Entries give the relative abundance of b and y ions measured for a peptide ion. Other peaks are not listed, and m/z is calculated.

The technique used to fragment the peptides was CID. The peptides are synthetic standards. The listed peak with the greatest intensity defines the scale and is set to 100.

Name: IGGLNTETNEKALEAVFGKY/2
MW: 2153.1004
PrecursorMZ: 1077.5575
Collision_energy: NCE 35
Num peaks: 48
310.176 4 y2
341.218 1 b4
367.198 18 y3
455.261 4 b5
514.266 55 y4
556.309 3 b6
563.319 1 y10++
579.293 2 b11++
613.334 24 y5
671.354 2 b13++
684.372 48 y6
685.352 14 b7
735.385 4 y13++
735.875 4 b14++
771.394 10 b15++
786.399 9 b8
799.907 3 y14++
813.414 35 y7
820.928 11 b16++
850.430 9 y15++
894.462 8 b17++
900.442 10 b9
907.452 29 y16++
922.973 9 b18++
926.498 31 y8
963.994 15 y17++
987.021 27 b19++
992.505 35 y18++
997.535 45 y9
1021.015 32 y19++
1029.485 24 b10
1125.630 33 y10
1157.580 18 b11
1228.617 26 b12
1254.673 18 y11
1341.701 43 b13
1368.716 26 y12
1469.763 53 y13
1470.743 78 b14
1541.781 35 b15
1598.806 22 y14
1640.849 100 b16
1699.854 18 y15
1787.917 36 b17
1813.897 8 y16
1844.939 12 b18
1973.034 1 b19
1984.002 1 y18

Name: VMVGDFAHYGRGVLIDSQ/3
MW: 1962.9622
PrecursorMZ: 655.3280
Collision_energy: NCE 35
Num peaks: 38
231.116 7 b2
234.108 2 y2
330.185 3 b3
349.135 2 y3
387.206 1 b4
429.202 3 b8++
444.251 2 y8++
462.219 1 y4
502.233 1 b5
510.734 1 b9++
539.245 1 b10++
554.293 1 y10++
575.304 2 y5
617.295 2 b11++
622.823 4 y11++
645.806 13 b12++
649.301 1 b6
674.372 1 y6
695.340 6 b13++
720.339 1 b7
731.875 1 y13++
751.882 5 b14++
789.389 3 y14++
808.424 24 b15++
817.900 24 y15++
857.397 4 b8
865.938 21 b16++
867.434 100 y16++
887.495 1 y8
909.454 27 b17++
932.954 4 y17++
944.516 1 y9
1020.461 1 b9
1077.482 1 b10
1107.579 1 y10
1233.583 1 b11
1290.605 1 b12
1502.757 1 b14

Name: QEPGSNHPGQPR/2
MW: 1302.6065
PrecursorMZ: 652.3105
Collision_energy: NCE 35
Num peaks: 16
258.108 1 b2
272.172 4 y2
424.188 1 b8++
457.252 2 y4
475.234 2 y9++
523.760 100 y10++
554.305 19 y5
565.255 1 b11++
691.363 6 y6
750.317 8 b7
805.406 4 y7
847.369 1 b8
1032.449 4 b10
1046.513 8 y10
1129.502 1 b11
1175.555 1 y11

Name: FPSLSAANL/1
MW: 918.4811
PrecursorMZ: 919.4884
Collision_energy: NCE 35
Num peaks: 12
317.182 2 y3
332.160 7 b3
388.219 4 y4
445.245 12 b4
475.251 17 y5
532.277 11 b5
588.335 30 y6
603.314 38 b6
674.351 45 b7
675.367 40 y7
772.420 28 y8
788.394 100 b8